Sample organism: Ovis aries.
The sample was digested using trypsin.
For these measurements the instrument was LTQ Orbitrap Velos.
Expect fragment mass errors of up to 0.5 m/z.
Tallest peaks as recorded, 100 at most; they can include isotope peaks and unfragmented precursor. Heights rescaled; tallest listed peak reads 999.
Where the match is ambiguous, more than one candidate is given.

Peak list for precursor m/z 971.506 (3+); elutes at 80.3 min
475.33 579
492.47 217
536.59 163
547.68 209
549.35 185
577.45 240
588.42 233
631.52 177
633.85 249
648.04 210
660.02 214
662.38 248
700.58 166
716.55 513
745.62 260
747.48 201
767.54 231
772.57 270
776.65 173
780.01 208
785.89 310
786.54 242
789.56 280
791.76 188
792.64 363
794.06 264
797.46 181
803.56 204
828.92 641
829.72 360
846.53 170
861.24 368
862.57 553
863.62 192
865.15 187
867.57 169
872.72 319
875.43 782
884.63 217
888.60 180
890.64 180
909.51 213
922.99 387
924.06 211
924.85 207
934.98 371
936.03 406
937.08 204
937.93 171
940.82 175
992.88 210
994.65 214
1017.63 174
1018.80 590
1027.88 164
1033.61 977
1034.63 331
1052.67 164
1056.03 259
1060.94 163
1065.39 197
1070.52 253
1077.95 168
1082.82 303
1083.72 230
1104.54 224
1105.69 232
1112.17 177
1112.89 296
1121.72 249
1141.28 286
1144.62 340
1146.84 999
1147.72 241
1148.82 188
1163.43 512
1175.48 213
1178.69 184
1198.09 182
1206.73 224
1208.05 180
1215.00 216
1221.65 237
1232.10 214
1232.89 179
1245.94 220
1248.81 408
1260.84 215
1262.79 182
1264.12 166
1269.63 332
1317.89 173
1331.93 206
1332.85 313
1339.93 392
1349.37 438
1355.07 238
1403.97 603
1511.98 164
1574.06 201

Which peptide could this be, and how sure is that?
SQPHDNIIISPHGIASVLGM(+15.99)LQLGADGR [almost certain]

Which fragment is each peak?
y11	1146.84
y10	1033.61
y14	1403.97
b9	1018.80
y5	475.33
y7	716.55
b22^2	1163.43
y26^2	1349.37
b12	1339.93
b7	792.64
y8	829.72
y10+i	1034.63
y13	1332.85
y11+i	1147.72
y6	588.42
b10	1105.69
y12	1245.94
y16	1574.06
b8-NH3	888.60
b18^2	940.82

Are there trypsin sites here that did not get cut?
No missed cleavages.